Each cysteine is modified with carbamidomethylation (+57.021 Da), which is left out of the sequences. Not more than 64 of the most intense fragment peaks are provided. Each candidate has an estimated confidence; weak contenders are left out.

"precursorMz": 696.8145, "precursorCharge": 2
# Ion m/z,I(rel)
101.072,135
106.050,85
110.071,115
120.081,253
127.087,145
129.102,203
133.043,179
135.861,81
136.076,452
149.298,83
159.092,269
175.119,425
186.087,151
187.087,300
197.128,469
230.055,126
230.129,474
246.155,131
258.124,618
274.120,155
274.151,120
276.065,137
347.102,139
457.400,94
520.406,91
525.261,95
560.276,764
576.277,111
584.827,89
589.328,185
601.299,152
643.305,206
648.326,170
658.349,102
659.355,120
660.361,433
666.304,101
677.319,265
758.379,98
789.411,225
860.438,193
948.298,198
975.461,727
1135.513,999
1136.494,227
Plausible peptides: {"AWCDAEAATLER": "99%"}
Modified residues: only the fixed ones
Molecular formula: C58H89N17O21S
Mass error: +0.3 ppm
Matched intensity: 46%
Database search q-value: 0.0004
Residues whose order the peaks leave open: A1-W2, A8-E11
Annotation: imm. C(cam) at 133.043, imm. W at 159.092, y1+ at 175.119, a2+ at 230.129, b2+ at 258.124, internal CD at 276.065, internal CDA at 347.102, y5+ at 589.328, y6+ at 660.361, y7+ at 789.411, y8+ at 860.438, y9+ at 975.461, y10+ at 1135.513

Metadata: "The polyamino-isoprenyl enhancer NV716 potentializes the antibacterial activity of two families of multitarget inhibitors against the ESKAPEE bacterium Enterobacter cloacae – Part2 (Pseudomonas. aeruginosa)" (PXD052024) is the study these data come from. The origin of the sample is Pseudomonas aeruginosa BWHPSA046. Target proteins of the cyclophostin/cyclipostin analog inhibitor probe CyC32yne were captured from a total lysate of Pseudomonas aeruginosa PAO1 by click-chemistry activity-based protein profiling. Probe-treated lysate was compared with a DMSO control lysate by label-free proteomics. Sample conditions: strain: PAO1; material: total cell lysate; extract: streptavidin enrichment of desthiobiotin-clicked proteins. The proteins underwent trypsin digestion. The measurements were made on Q Exactive Plus. These are deconvoluted peaks, so an ion of higher charge, the precursor included, can appear at its 1+ m/z.